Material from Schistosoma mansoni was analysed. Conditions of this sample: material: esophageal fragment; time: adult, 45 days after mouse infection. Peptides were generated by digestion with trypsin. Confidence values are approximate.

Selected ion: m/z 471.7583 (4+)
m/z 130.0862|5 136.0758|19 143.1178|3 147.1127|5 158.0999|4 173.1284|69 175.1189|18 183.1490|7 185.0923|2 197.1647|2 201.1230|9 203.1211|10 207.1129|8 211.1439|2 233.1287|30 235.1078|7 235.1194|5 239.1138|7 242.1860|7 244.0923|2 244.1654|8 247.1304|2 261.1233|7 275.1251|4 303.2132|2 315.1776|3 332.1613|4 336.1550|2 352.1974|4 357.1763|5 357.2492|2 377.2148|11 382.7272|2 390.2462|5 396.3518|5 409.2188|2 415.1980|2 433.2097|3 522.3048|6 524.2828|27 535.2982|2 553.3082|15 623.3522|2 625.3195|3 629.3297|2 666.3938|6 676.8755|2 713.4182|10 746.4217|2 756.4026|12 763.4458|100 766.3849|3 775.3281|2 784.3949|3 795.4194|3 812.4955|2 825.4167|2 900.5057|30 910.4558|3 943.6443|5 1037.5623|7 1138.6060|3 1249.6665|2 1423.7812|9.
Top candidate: SLPYATLTHHPLYSKR, firm, 99%
Modifications: none; Formula: C87H134N24O23; Precursor error: -0.7 ppm; Explained intensity: 69%; Backbone bonds with an ion: 12 of 15; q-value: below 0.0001; Species: Schistosoma mansoni; Neutral mass: 1883.004 Da; Order taken from the database: S1-L2, P3-Y4, T6-L7
Annotated peaks:
- y1, 175.1189
- y2, 303.2132
- y3, 390.2462
- y4, 553.3082
- y5, 666.3938
- y6, 763.4458
- y7, 900.5057
- y8, 1037.5623
- y9, 1138.6060
- y11^2, 676.8755
- y12, 1423.7812
- b2, 201.1230
- y4-18, 535.2982
- a2, 173.1284
- internal-LP-28, 183.1490
- internal-YA-28, 207.1129
- internal-LP, 211.1439
- internal-PY-28, 233.1287
- internal-YA, 235.1078
- internal-HP, 235.1194
- internal-TH, 239.1138
- internal-HH-28, 247.1304
- internal-PY, 261.1233
- internal-HH, 275.1251
- internal-PYA, 332.1613
- internal-YAT, 336.1550
- internal-LTH, 352.1974
- internal-PYAT, 433.2097
- imm. Y, 136.0758